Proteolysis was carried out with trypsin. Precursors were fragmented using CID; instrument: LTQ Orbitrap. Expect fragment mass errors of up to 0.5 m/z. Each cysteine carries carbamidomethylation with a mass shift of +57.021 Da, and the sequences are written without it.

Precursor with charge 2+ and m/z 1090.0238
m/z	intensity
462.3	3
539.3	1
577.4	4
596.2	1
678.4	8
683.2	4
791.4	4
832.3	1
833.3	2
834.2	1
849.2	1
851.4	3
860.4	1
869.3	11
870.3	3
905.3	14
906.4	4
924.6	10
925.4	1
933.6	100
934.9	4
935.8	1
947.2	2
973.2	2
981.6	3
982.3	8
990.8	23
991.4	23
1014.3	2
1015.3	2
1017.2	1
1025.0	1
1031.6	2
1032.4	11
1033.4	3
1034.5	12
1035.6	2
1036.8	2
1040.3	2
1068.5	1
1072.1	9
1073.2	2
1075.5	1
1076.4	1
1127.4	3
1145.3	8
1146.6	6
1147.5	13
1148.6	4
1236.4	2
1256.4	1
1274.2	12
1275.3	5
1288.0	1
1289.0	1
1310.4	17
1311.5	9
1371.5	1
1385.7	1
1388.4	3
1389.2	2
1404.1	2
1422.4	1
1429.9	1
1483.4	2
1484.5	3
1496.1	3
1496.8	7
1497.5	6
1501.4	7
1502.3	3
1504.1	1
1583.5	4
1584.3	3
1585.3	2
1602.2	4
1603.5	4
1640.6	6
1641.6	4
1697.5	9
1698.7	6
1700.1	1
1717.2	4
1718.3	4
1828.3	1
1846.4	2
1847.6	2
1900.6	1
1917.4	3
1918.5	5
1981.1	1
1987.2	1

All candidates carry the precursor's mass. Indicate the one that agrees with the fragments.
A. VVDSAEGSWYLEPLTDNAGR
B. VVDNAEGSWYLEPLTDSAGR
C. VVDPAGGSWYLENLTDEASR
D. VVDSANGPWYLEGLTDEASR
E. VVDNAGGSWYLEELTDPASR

Option C.

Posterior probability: 99%
Identified fragments: 933.6 = y17 2+; 990.8 = y18 2+; 1310.4 = y11; 905.3 = y8; 1147.5 = y10; 1034.5 = y9; 1274.2 = b12; 1032.4 = b10; 869.3 = b9; 924.6 = y17-H2O 2+; 1697.5 = y15; 1311.5 = y11 M+1; 678.4 = y6; 1145.3 = b11; 1698.7 = y15 M+1; 1640.6 = y14; 1275.3 = b12 M+1; 791.4 = y7; 1583.5 = y13; 906.4 = y8 M+1; 683.2 = b8; 577.4 = y5; 1641.6 = y14 M+1; 1148.6 = y10 M+1; 462.3 = y4; 1033.4 = b10 M+1; 1388.4 = b13; 1484.5 = b14-NH3; 851.4 = b9-H2O; 1127.4 = b11-H2O; 870.3 = b9 M+1; 1035.6 = y9 M+1; 1014.3 = b10-H2O; 1389.2 = b13 M+1; 1015.3 = b10-H2O M+1